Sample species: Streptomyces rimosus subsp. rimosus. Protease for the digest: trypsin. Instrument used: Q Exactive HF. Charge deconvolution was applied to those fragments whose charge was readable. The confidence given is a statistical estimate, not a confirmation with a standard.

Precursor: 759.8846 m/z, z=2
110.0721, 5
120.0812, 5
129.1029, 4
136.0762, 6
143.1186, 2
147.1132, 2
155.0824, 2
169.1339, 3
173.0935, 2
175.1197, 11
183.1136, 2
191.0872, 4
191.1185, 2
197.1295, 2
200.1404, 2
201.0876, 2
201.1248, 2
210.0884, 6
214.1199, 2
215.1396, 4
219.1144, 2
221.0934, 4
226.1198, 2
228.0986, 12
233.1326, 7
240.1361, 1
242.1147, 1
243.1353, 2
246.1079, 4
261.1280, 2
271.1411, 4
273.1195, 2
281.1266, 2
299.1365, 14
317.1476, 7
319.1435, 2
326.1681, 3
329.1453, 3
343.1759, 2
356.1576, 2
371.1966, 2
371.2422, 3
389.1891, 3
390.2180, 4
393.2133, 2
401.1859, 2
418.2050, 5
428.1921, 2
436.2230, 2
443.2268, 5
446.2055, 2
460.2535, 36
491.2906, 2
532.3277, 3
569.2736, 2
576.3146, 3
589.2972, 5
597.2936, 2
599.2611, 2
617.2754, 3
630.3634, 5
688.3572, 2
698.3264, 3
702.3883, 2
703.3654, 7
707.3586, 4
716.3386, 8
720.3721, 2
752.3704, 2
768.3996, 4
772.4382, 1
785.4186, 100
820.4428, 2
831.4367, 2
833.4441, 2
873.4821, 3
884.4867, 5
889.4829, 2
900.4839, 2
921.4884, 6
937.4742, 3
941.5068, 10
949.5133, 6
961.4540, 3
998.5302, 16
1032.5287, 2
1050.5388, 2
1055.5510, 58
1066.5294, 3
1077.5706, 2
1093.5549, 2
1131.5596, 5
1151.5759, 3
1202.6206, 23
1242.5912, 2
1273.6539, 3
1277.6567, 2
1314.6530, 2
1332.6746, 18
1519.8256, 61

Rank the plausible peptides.
GSTAFGGGVPVEPSTR (0.99)

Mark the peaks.
imm F: 120.0812
internal TA-H2O: 155.0824
internal VP-CO: 169.1339
internal TA: 173.0935
y1: 175.1197
internal AF-CO: 191.1185
internal VP: 197.1295
internal GGV: 214.1199
internal AF: 219.1144
b3-H2O: 228.0986
b3: 246.1079
internal GGGV: 271.1411
b4-H2O: 299.1365
b4: 317.1476
internal FGGG: 319.1435
y4-NH3: 443.2268
b5-H2O: 446.2055
y4: 460.2535
y5: 589.2972
b8-H2O: 617.2754
b9-H2O: 716.3386
y7: 785.4186
y8: 884.4867
y9: 941.5068
y10: 998.5302
y11: 1055.5510
y12: 1202.6206
y13: 1273.6539

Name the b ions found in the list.
b3 and b4.

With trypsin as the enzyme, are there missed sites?
The peptide contains none.

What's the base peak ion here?
The signal at m/z 785.4186 corresponds to y7, namely the last 7 residues (PVEPSTR), charge 1+.